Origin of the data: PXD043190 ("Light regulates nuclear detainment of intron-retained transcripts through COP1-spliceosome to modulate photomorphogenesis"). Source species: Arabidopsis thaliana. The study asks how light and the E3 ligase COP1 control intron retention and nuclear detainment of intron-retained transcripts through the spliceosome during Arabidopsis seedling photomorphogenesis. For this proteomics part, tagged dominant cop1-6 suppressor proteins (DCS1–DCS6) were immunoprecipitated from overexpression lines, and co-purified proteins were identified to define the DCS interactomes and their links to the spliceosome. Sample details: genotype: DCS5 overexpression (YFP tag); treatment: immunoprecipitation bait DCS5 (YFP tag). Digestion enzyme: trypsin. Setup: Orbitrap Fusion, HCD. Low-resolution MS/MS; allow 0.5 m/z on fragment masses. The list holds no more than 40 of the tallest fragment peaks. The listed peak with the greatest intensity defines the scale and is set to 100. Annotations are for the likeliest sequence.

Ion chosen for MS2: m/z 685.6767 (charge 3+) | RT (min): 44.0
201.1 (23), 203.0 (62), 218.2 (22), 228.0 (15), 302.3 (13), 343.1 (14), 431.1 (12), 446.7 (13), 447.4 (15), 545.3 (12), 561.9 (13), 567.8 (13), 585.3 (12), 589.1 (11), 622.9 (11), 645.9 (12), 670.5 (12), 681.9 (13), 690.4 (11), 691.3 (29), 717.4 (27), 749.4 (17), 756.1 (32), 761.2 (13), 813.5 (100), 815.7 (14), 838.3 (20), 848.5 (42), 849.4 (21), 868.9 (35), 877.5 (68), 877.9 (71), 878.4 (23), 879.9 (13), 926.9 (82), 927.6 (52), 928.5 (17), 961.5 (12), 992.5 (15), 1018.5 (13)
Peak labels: y_2 +AK 218.2; y_7 749.4; y_8 +V 848.5; y_9 +I 961.5; y_10 +G 1018.5; y_14++ 756.1; y_16++ +EN 877.9; y_17++ +V 926.9; y_18++ +M 992.5; b_2 +AM 203.0; b_3 +V 302.3; b_4 +E 431.1; b_5 +N 545.3; y_2-NH3 201.1; y_13-H2O++ 690.4; y_8 13C 849.4
Potential peptides:
* AMVENLQNHGIVTSDEVAK | secure
Modified residues: none | Molecular formula: C86H143N25O31S | Theoretical neutral mass: 2054.0103 Da | Precursor mass error: -1.0 ppm | Share of listed intensity explained: 45% | Backbone bonds with an ion: 10 of 18 | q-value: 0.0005 | Observed mass: 2054.008 Da | Order not fixed by the main ion series: L6-H9, T13-V17, A18-K19